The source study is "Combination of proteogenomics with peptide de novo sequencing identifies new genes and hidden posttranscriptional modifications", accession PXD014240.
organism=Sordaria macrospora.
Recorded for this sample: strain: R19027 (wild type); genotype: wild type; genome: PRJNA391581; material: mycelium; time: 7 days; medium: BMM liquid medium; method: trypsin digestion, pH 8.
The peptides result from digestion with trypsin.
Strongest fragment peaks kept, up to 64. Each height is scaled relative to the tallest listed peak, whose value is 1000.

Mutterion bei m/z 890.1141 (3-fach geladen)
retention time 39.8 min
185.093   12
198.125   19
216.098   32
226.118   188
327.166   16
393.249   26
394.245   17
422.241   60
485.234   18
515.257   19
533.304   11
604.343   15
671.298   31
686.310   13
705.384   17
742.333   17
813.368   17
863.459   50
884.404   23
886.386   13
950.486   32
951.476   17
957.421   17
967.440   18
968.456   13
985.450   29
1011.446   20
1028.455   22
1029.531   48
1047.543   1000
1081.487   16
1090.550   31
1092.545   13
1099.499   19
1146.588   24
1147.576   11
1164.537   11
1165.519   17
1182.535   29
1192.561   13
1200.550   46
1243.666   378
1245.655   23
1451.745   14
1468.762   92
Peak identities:
  533.304 y5
  604.343 y6
  705.384 y7
  863.459 y9
  950.486 y10
  1047.543 y11
  1243.666 y13
  1468.762 y15
  216.098 b2
  886.386 b9
  957.421 b10
  1028.455 b11
  1099.499 b12
  1200.550 b13
  1029.531 y11-H2O
  1451.745 y15-NH3
  1011.446 b11-NH3
  1081.487 b12-H2O
  1182.535 b13-H2O
  185.093 internal PS
  198.125 internal PQ-CO
  226.118 internal PQ
  327.166 internal TPQ
  422.241 internal PQPV
  485.234 internal PTTGQ
Peptide call: TNPTTGQADAAATPQPVPSGTTAATVSR (very likely, 90%)
Elemental formula: C110H182N34O43 | Monoisotopic mass: 2667.3100 Da | Explained intensity: 85% | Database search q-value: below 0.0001 | Source protein: Class E vacuolar protein-sorting machinery protein HSE1 (SMACR_03471, A0A8S8ZXP3)